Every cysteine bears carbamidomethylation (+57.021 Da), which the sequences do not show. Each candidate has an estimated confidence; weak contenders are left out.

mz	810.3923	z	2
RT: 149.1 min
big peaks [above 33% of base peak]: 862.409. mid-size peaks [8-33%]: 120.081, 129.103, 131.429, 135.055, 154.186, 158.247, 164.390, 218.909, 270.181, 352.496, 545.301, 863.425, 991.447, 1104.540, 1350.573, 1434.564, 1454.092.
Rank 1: GVLMDLEPGTMDSVR (confidence 90%)
Molecular formula: C67H114N18O24S2 | Calculated mass: 1618.7695 Da | Precursor mass error: +0.4 ppm | Intensity explained: 43% | Cleavages seen: 4 of 14 | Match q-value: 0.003 | Protein: Tubulin beta chain (Tub6, Q6TYR8) | Location: 63-77 | Species: Physcomitrium patens | Order not shown by the fragments: G1-L3, M4-D5, P8-R15
Annotation:
129.103 → a2
270.181 → b3
862.409 → y8
991.447 → y9
1104.540 → y10

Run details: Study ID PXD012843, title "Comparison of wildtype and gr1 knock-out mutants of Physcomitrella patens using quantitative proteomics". The sample was taken from Physcomitrium patens. The sample: material: protonema; treatment: high light; time: 1 h; mixed genotypes: wild type background (plastid roGFP2 sensor line) and gr1 knockout. Proteolysis: trypsin. Instrument: Q Exactive; fragmentation: HCD.